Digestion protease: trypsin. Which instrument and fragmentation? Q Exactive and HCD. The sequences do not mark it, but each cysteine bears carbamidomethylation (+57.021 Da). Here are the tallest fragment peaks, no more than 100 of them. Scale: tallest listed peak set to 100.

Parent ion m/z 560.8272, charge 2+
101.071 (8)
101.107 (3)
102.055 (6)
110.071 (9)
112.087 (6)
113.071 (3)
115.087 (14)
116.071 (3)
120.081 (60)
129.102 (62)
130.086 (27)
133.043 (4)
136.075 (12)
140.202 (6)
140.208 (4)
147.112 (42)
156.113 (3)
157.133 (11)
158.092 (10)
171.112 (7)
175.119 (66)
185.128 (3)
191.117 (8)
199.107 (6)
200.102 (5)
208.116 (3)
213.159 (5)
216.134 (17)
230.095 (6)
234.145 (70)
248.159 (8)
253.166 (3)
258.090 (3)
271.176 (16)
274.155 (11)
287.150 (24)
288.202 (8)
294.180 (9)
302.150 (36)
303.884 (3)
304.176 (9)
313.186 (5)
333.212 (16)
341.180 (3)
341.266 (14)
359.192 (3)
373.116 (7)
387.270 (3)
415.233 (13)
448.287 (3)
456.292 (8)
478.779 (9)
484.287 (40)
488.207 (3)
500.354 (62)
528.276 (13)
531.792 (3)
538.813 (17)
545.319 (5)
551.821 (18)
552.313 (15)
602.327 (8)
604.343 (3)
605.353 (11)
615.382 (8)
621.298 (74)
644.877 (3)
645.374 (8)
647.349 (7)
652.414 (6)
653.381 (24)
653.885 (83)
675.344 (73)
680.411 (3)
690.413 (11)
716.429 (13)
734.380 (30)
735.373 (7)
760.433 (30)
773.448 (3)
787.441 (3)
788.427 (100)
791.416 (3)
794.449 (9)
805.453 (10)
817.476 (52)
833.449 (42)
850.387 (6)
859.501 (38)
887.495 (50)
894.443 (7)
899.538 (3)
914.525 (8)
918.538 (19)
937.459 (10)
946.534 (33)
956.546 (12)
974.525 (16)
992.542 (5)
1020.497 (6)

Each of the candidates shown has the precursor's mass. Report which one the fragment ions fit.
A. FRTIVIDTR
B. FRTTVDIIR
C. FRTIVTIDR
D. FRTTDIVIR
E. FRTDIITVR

Answer D: FRTTDIVIR.

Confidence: confident, 99%
Assignments: {"621.298": "b5", "175.119": "y1", "500.354": "y4", "120.081": "Imm-F", "817.476": "y7", "833.449": "b7", "302.150": "b5-H2O²⁺", "946.534": "b8", "734.380": "b6", "287.150": "b2-NH3", "918.538": "a8", "551.821": "parent-H2O²⁺", "271.176": "y2-NH3", "552.313": "parent-NH3²⁺", "716.429": "y6", "956.546": "y8-NH3", "158.092": "y1-NH3", "805.453": "a7", "478.779": "y8-NH3²⁺", "304.176": "b2", "615.382": "y5", "288.202": "y2", "112.087": "Imm-R-NH3", "387.270": "y3"}